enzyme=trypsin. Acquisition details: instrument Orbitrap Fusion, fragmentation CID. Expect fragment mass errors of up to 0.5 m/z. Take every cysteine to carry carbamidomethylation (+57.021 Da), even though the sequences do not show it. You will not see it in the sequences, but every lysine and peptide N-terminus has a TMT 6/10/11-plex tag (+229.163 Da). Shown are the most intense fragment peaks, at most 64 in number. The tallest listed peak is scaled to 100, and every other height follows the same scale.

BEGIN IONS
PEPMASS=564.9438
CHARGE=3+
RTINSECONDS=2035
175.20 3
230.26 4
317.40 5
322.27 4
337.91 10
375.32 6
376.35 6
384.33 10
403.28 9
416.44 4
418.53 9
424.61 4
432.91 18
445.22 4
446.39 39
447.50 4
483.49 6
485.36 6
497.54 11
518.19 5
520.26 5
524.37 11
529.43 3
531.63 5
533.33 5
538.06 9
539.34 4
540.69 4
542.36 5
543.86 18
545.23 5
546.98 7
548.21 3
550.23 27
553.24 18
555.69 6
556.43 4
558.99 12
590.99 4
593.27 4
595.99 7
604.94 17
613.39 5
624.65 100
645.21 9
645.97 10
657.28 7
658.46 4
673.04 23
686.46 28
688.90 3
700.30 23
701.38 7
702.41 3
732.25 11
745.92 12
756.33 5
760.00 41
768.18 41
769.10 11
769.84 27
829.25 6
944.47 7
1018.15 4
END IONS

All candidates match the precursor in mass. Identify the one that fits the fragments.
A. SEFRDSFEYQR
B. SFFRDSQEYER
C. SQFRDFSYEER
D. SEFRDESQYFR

SEFRDESQYFR, candidate D.

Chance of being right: 0.99
Peak identities: y1+ at 175.20, y2+ at 322.27, y3+ at 485.36, y4+ at 613.39, y5+ at 700.30, y6+ at 829.25, y7+ at 944.47, y9++ at 624.65, y10++ at 688.90, b1+ at 317.40, b2+ at 446.39, b3+ at 593.27, b5++ at 432.91, b6++ at 497.54, b8++ at 604.94, b9++ at 686.46, b10++ at 760.00, b4-NH3+ at 732.25, p-H2O+++ at 558.99, b2+ isotope at 447.50, y5+ isotope at 701.38